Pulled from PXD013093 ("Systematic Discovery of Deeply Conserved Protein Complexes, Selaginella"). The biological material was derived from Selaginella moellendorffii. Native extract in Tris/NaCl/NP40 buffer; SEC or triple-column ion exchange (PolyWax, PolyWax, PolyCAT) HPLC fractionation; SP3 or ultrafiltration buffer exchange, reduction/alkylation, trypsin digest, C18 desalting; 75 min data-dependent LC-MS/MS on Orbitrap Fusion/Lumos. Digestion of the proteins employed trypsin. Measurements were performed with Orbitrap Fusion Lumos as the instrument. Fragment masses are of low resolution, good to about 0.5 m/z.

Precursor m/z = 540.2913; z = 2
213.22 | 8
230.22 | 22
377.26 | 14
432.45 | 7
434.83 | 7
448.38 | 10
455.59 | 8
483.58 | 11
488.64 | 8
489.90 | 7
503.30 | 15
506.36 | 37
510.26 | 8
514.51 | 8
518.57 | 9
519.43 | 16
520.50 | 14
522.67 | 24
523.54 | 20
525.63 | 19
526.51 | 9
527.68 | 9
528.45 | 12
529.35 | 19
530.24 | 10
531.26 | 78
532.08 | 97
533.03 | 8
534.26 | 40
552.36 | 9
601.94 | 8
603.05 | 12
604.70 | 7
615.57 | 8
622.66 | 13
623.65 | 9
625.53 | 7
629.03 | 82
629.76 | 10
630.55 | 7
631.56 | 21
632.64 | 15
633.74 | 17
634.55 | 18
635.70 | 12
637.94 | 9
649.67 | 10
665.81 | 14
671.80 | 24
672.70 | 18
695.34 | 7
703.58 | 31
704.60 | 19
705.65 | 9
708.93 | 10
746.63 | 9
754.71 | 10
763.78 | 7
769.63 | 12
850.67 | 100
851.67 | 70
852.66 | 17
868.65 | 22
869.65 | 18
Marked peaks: 213.22 -> b2-NH3, 230.22 -> b2, 377.26 -> b3, 432.45 -> y4, 448.38 -> b4, 489.90 -> y9++, 519.43 -> y5, 531.26 -> precursor-H2O++, 615.57 -> y6-NH3, 703.58 -> y7, 850.67 -> y8, 851.67 -> y8 iso1
Proposed peptide: TQFALSIDGK [98%]
Modified residues: none
Molecular formula: C48H78N12O16
Bonds covered: 6 of 9
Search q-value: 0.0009
Neutral mass: 1078.568 Da
Order not shown by the fragments: I7-K10